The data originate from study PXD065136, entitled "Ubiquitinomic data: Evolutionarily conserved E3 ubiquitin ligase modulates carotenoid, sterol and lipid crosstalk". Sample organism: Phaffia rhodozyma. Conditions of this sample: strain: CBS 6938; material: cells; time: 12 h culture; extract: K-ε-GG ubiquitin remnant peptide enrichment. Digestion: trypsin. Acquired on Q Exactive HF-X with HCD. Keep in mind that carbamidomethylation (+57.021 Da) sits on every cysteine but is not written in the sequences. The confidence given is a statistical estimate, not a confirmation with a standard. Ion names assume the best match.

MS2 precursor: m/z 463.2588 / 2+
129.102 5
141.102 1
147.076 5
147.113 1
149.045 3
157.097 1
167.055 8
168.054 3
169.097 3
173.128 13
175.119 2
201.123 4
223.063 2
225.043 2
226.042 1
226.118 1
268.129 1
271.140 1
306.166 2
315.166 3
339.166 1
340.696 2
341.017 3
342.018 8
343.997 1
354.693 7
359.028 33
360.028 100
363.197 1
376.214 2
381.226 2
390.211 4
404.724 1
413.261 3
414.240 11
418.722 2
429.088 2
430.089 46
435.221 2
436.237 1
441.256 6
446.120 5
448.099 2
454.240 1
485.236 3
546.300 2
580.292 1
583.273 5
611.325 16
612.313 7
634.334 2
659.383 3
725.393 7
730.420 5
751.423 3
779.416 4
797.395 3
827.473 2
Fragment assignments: 129.102 (y1-H2O), 147.113 (y1), 173.128 (a2), 201.123 (b2), 226.118 (y4-NH3 2+), 354.693 (y7-NH3 2+), 363.197 (y7 2+), 381.226 (y3), 390.211 (b8 2+), 612.313 (y6), 725.393 (y7), 779.416 (b8)
Candidate: SIIGSSPHK [0.90]
Modifications: none
Monoisotopic mass: 924.5029 Da
Cleavages seen: 4 of 8
Source protein: Ca2-dependent lipid-binding protein CLB1/vesicle protein vp115/Granuphilin A, contains C2 domain (A0A0F7SPG2)
Protein's organism: Phaffia rhodozyma
Order taken from the database: S1-I2, G4-S6, P7-H8